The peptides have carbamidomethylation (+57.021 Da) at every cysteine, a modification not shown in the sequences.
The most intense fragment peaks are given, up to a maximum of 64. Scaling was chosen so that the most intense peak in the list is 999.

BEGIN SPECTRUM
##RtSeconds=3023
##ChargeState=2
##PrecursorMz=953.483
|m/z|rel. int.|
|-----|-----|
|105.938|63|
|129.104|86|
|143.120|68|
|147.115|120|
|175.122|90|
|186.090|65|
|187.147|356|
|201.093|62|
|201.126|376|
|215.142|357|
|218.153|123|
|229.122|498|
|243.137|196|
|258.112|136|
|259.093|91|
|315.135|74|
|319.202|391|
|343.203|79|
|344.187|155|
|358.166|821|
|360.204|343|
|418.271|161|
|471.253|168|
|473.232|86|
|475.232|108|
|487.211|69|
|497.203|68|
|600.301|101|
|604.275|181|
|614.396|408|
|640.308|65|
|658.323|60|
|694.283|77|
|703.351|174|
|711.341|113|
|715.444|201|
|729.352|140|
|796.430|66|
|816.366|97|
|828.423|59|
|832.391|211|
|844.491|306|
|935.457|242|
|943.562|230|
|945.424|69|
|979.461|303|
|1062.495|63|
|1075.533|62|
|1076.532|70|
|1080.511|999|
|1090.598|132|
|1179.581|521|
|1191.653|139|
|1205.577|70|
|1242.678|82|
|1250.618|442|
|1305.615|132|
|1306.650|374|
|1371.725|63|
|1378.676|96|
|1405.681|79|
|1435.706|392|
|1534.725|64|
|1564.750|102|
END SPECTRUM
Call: DLELEDTM(ox)VETPVVTAK
Est. probability: 99%
Not ruled out: none found
Share of listed intensity explained: 41%; Bond coverage: 14 of 16; Source protein: Uracil phosphoribosyltransferase (upp, A0A2X0SG18); Residues: 49-65; Protein's organism: Brochothrix thermosphacta; Precursor neutral mass: 1904.951 Da
Assigned peaks:
147.115: y1
218.153: y2
319.202: y3
418.271: y4
614.396: y6
715.444: y7
844.491: y8
943.562: y9
1090.598: y10
1191.653: y11
1435.706: y13
229.122: b2
358.166: b3
471.253: b4
600.301: b5
816.366: b7
129.104: y1-H2O
1242.678: y12-CH4SO
1371.725: y13-CH4SO
201.126: a2
487.211: int. ELED
Probably co-isolated: TLEEGQAVTFEVEDGQR/2 at m/z 954.47, with y1 175.122, b2 215.142, b3 344.187, y3 360.204, b4 473.232, y4 475.232, y5 604.275, y6 703.351, b7 729.352, b8 828.423, y7 832.391, y8 979.461, y9 1080.511, y10 1179.581, y11 1250.618, y12 1378.676, y14 1564.750

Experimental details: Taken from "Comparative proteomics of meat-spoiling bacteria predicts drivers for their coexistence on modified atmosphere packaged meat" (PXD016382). Sample conditions: material: bacterial cells; medium: meat simulation medium; time: exponential growth phase. Proteins were digested with trypsin. MS2 spectra: HCD, acquired on Q Exactive HF-X.